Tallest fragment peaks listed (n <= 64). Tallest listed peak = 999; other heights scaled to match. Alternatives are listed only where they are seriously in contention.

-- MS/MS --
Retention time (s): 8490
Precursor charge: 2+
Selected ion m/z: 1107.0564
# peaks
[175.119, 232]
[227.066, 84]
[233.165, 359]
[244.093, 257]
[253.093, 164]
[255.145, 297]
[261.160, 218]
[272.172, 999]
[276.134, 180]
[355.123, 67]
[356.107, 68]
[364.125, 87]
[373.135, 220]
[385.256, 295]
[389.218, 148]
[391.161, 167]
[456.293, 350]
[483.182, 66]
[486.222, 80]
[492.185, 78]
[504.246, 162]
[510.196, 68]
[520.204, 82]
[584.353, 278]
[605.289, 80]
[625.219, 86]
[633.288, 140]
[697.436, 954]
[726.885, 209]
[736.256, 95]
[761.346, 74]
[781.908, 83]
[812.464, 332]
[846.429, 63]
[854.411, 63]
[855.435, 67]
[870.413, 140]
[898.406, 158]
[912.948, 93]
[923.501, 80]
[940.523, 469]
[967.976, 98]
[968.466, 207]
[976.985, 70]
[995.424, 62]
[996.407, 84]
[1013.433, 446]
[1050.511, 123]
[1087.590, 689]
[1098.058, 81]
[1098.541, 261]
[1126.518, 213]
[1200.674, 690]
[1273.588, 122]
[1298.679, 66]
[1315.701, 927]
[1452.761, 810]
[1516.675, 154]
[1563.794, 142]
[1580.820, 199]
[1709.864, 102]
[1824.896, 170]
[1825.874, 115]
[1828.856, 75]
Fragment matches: 175.119 -> y1+ +R, 272.172 -> y2+ +P, 385.256 -> y3+ +L, 456.293 -> y4+ +A, 584.353 -> y5+ +Q, 697.436 -> y6+ +L, 812.464 -> y7+ +D, 940.523 -> y8+ +Q, 1087.590 -> y9+ +F, 1200.674 -> y10+ +L, 1315.701 -> y11+ +D, 1452.761 -> y12+ +H, 726.885 -> y12++, 1580.820 -> y13+ +Q, 1709.864 -> y14+ +E, 855.435 -> y14++, 1824.896 -> y15+ +D, 912.948 -> y15++, 976.985 -> y16++ +Q, 1050.511 -> y17++ +F, 261.160 -> b2+ +LF, 389.218 -> b3+ +Q, 504.246 -> b4+ +D, 633.288 -> b5+ +E, 761.346 -> b6+ +Q, 898.406 -> b7+ +H, 1013.433 -> b8+ +D, 1126.518 -> b9+ +L, 1273.588 -> b10+ +F, 1516.675 -> b12+ +QD, 1828.856 -> b15+ +LQA, 255.145 -> y2-NH3+, 923.501 -> y8-NH3+, 1298.679 -> y11-NH3+, 1563.794 -> y13-NH3+, 781.908 -> y13-H2O++, 846.429 -> y14-H2O++, 967.976 -> y16-H2O++, 968.466 -> y16-NH3++, 995.424 -> b8-H2O+, 996.407 -> b8-NH3+, 870.413 -> b14-H2O++, 233.165 -> a2+, 605.289 -> a5+, 1098.058 -> prec-H2O++, 1098.541 -> prec-NH3++, 244.093 -> int. QD, 253.093 -> int. HD, 276.134 -> int. FQ, 355.123 -> int. QDE-H2O, 373.135 -> int. QDE, 391.161 -> int. FQD, 510.196 -> int. DEQH, 520.204 -> int. FQDE
Candidate peptides:
1) LFQDEQHDLFQDLQALPR, 99%
Modified residues: none; Formula: C99H149N27O31; Error: +3.1 ppm; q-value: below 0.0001; Precursor neutral mass: 2212.098 Da; Residues the ladder does not order: none

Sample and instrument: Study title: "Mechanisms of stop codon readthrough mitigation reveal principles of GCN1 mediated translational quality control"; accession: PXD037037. Species listed for the study: Caenorhabditis elegans and Homo sapiens. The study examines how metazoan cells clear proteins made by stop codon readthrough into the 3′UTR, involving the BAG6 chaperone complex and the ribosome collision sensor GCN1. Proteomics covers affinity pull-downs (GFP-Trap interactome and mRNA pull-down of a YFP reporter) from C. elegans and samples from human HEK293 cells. The sample was digested using trypsin. MS instrument: Q Exactive HF | fragmentation: HCD.